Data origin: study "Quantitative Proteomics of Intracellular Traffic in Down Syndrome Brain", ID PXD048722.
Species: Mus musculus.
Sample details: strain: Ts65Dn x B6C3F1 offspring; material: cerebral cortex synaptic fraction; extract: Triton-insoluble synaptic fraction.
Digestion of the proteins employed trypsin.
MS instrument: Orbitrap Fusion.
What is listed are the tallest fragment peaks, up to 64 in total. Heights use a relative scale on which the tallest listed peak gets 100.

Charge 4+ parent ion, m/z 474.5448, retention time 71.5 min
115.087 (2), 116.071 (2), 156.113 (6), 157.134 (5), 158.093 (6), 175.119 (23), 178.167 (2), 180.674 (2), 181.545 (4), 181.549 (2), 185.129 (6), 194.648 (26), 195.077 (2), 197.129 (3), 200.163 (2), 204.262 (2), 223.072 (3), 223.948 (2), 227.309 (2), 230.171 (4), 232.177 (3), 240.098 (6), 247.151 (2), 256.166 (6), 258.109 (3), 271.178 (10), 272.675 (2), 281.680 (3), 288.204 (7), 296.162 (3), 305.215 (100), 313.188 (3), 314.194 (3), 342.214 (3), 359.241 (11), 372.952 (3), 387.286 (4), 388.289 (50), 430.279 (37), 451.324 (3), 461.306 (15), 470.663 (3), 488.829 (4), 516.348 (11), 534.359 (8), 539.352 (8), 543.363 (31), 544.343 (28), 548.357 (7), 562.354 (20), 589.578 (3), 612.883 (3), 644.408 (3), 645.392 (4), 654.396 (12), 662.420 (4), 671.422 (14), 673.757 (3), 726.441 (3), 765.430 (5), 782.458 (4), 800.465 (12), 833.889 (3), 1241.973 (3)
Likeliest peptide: EK[TMTpro]TK[TMTpro]EQLAALR
Match confidence: 99%
Chemical formula: C71[13C]14H149N19[15N]4O24; Theoretical neutral mass: 1894.1497 Da; Precursor mass error: +0.2 ppm; Matched intensity: 66%; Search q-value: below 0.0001; Protein match: ATPase inhibitor, mitochondrial (Atp5if1, O35143); Location: 61-71; Taxon: Mus musculus; Order not shown by the fragments: E1-K2, T3-K4
Annotated peaks: 157.134 internal LA-CO | 158.093 y1-NH3 | 175.119 y1 | 185.129 internal LA | 240.098 internal EQ-H2O | 256.166 internal LAA | 258.109 internal EQ | 271.178 y2-NH3 | 272.675 b2-H2O^2+ | 281.680 b2^2+ | 288.204 y2 | 305.215 whole tag | 313.188 internal QLA | 342.214 y3-NH3 | 359.241 y3 | 430.279 y4 | 534.359 a2 | 539.352 b4-H2O^2+ | 543.363 y5 | 544.343 b2-H2O | 548.357 b4^2+ | 562.354 b2 | 612.883 b5^2+ | 645.392 b3-H2O | 654.396 y6-NH3 | 671.422 y6 | 782.458 y7-H2O | 800.465 y7